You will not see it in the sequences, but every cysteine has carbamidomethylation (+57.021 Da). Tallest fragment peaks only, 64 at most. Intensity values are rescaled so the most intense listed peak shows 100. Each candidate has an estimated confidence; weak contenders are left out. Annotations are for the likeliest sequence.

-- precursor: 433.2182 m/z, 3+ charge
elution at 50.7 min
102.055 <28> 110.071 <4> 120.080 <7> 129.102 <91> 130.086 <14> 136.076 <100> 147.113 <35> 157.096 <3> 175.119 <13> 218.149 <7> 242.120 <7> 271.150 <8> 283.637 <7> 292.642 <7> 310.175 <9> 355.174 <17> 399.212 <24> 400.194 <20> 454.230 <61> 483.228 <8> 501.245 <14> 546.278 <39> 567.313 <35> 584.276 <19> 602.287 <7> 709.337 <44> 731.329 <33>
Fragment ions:
147.113: y1 +K
310.175: y2 +Y
454.230: y4 +GS
567.313: y5 +I
399.212: y7++ +TE
271.150: b2 +RN
400.194: b3 +E
501.245: b4 +T
602.287: b5 +T
731.329: b6 +E
129.102: y1-H2O
130.086: y1-NH3
483.228: b4-H2O
242.120: b4-H2O++
584.276: b5-H2O
292.642: b5-H2O++
102.055: immonium E
136.076: immonium Y
Top candidate: RNETTEIGSYK
Confidence in the match: 0.99
Modified residues: none
Formula: C54H88N16O21
Calculated monoisotopic mass: 1296.6310 Da
Precursor mass error: +1.4 ppm
Measured neutral mass: 1296.633 Da
Stretches of unproven order: R1-N2, G8-S9

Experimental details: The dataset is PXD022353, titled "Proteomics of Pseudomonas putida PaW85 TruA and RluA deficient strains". Taxon: Pseudomonas putida KT2440. Sample details: strain: PaW85 (KT2440 isogenic); material: whole cells; genotype: wild type; medium: M9 glucose + casamino acids; time: mid-log phase. Digestion of the proteins employed trypsin. Instrument: LTQ Orbitrap XL.